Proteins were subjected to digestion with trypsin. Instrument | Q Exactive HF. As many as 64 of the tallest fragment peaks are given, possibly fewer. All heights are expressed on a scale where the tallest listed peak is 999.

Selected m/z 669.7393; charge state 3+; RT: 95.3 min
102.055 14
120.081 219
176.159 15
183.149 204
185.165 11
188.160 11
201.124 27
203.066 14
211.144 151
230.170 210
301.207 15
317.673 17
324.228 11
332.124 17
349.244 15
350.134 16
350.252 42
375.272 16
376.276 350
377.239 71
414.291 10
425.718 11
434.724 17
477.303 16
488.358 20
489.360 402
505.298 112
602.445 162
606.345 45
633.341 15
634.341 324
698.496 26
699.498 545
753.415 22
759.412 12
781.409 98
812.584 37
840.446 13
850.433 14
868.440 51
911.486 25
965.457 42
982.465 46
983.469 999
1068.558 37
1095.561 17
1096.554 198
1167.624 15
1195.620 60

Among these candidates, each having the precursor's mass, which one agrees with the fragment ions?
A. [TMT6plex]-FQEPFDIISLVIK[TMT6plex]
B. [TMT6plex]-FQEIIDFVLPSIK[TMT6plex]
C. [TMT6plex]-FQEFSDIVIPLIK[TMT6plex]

C
For the b and y ions, the match counts are 5 for A, 5 for B and 14 for C.

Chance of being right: 99%
Fragment assignments:
mz,ion
983.469,b6
699.498,y4
489.360,y2
376.276,y1
634.341,b3
120.081,imm(F)
230.170,whole tag
183.149,internal-IP-CO
1096.554,b7
602.445,y3
211.144,internal-IP
505.298,b2
781.409,b4
377.239,b1
1195.620,b8
868.440,b5
606.345,a3
350.252,y4^2
965.457,b6-H2O
812.584,y5
1068.558,a7
753.415,a4
332.124,internal-FSD-H2O
477.303,a2
350.134,internal-FSD
1167.624,a8
349.244,a1
850.433,b5-H2O
203.066,internal-SD
102.055,imm(E)
840.446,a5
324.228,internal-IPL